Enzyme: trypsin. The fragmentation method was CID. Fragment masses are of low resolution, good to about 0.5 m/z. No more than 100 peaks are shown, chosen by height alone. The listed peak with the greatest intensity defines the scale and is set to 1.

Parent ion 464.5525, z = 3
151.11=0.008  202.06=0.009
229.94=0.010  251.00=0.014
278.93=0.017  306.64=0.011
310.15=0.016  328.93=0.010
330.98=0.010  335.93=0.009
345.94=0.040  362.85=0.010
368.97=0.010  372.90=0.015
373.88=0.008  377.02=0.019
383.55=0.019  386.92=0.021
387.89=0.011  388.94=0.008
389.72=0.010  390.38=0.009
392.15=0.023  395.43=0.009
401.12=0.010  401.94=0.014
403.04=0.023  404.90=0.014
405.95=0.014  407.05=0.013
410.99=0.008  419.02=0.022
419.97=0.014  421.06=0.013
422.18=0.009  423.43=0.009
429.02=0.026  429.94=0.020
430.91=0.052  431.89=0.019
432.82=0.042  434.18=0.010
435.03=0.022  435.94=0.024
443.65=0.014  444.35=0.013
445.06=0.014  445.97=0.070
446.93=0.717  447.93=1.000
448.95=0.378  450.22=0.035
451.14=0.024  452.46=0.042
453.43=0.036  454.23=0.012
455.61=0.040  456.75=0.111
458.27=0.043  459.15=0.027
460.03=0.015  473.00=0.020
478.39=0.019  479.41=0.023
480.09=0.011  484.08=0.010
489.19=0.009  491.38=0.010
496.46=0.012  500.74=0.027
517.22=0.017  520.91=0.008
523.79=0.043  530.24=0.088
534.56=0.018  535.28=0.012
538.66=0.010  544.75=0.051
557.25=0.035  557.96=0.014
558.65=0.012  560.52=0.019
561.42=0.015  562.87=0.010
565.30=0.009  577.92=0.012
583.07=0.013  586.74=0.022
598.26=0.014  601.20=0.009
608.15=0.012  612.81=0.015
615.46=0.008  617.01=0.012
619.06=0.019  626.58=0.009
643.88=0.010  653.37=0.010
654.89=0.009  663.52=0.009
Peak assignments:
- 456.75: y7++
- 500.74: y8++ +S
- 557.25: y9++ +L
- 392.15: b3 +DYL
- 523.79: b8++
Candidate sequences:
1. DYLSFFC(+57.02)LGNR (prob. 0.95)
Mods: carbamidomethylation on C7; Calculated mass: 1390.6340 Da; Mass error: +1.2 ppm; Intensity explained: 6%; Backbone bonds with an ion: 4 of 10; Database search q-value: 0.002; Observed mass: 1390.636 Da